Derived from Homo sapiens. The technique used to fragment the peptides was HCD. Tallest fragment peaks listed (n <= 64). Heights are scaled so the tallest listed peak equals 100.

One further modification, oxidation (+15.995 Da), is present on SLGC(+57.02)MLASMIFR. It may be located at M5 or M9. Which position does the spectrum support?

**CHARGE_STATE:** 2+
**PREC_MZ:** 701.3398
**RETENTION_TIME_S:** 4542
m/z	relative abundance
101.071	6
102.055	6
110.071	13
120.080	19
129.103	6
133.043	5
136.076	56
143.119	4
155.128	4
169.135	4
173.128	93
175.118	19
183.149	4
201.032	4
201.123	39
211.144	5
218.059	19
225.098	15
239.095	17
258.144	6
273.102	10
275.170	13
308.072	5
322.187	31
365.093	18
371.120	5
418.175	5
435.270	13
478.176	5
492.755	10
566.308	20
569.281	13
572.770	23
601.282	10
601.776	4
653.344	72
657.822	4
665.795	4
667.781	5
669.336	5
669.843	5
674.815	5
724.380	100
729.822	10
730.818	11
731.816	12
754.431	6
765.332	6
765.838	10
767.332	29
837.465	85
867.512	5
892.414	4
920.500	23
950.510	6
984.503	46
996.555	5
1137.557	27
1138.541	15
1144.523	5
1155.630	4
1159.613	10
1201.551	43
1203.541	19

It sits on M5: SLGC(+57.02)M(+15.99)LASMIFR. The ion evidence from y5 at 653.344, y6 at 724.380 and y7 at 837.465 matches a modified M5 and not a modification on M9.

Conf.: confident, 99%
Peak identities: 120.080: imm(F) | 133.043: imm(C(cam)) | 173.128: a2 | 175.118: y1 | 201.123: b2 | 218.059: internal GC(+57.02) | 258.144: b3 | 308.072: internal C(+57.02)M(+15.99) | 322.187: y2 | 365.093: internal GC(+57.02)M(+15.99) | 418.175: b4 | 435.270: y3 | 478.176: internal LGC(+57.02)M(+15.99) | 492.755: y8²⁺ | 566.308: y4 | 569.281: y10-CH4SO²⁺ | 572.770: y9²⁺ | 601.282: y10²⁺ | 653.344: y5 | 657.822: y11²⁺ | 669.336: precursor-CH4SO²⁺ | 669.843: precursor-CH4SO²⁺+i | 724.380: y6 | 837.465: y7 | 920.500: y8-CH4SO | 984.503: y8 | 1137.557: y10-CH4SO | 1144.523: y9 | 1201.551: y10